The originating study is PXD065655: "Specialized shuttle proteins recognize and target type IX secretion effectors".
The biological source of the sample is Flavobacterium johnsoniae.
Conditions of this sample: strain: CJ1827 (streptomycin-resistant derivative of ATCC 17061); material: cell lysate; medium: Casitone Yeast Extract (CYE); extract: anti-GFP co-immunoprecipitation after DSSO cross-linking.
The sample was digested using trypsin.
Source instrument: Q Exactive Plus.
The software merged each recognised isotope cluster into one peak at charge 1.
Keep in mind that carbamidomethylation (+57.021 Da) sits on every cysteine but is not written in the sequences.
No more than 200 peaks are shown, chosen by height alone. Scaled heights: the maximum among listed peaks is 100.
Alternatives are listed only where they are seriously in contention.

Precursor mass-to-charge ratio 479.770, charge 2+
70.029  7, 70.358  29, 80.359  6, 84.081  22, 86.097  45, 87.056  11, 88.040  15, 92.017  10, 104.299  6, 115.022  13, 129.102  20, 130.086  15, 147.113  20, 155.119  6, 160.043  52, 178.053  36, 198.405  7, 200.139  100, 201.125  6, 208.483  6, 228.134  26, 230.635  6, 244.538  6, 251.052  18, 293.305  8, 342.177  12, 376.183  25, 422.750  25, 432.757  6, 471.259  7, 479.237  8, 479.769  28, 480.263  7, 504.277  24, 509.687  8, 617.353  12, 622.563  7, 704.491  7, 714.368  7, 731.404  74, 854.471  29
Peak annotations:
- y1, 147.113
- y4, 376.183
- y5, 504.277
- y7, 731.404
- y8++, 422.750
- b2, 228.134
- b3, 342.177
- y1-H2O, 129.102
- y1-NH3, 130.086
- a1, 87.056
- a2, 200.139
- precursor-NH3++, 471.259
- precursor++, 479.769
- imm(K-NH3), 84.081
- imm(L/I), 86.097
- imm(D), 88.040
Candidate: NLNLKGGDK (99%)
Modified residues: none; Elemental formula: C40H71N13O14; Share of listed intensity explained: 60%; Backbone bonds with an ion: 6 of 8; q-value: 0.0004; Protein match: Predicted metalloprotease, contains C-terminal PDZ domain (SAMN05444388_105107, A0A1M5NS18); Protein's organism: Flavobacterium johnsoniae